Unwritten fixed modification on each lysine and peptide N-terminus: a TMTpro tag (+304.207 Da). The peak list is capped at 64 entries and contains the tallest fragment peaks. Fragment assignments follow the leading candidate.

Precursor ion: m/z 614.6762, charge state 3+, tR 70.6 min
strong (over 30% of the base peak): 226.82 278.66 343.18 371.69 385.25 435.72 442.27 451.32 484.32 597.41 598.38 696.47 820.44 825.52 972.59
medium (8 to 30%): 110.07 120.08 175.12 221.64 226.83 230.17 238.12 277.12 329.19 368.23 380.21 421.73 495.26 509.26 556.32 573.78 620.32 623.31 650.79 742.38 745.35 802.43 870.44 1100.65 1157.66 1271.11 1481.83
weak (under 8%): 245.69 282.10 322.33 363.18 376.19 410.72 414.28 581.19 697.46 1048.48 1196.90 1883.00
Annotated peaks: 110.07 imm. H; 120.08 imm. F; 175.12 y1; 221.64 b1++; 277.12 int(FE); 278.66 b2++; 343.18 b3++; 363.18 b4-NH3++; 368.23 y3-NH3; 371.69 b4++; 376.19 int(FEV); 385.25 y3; 414.28 a1; 435.72 b5++; 442.27 b1; 484.32 y4; 509.26 b6++; 556.32 b2; 573.78 b7++; 597.41 y5; 623.31 b8++; 696.47 y6; 742.38 b4; 825.52 y7; 870.44 b5; 972.59 y8; 1100.65 y9; 1157.66 y10
Possible sequences:
* HNEGQFEVLVPLR, high, 99%
Modifications: only the fixed ones | Precursor error: -2.8 ppm | Explained intensity: 59% | Backbone bonds with an ion: 11 of 12 | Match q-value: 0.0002 | Observed mass: 1841.007 Da | Order not shown by the fragments: P11-L12

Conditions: Enzyme used for proteolysis: trypsin. Tandem mass spectra were obtained on Orbitrap Fusion Lumos.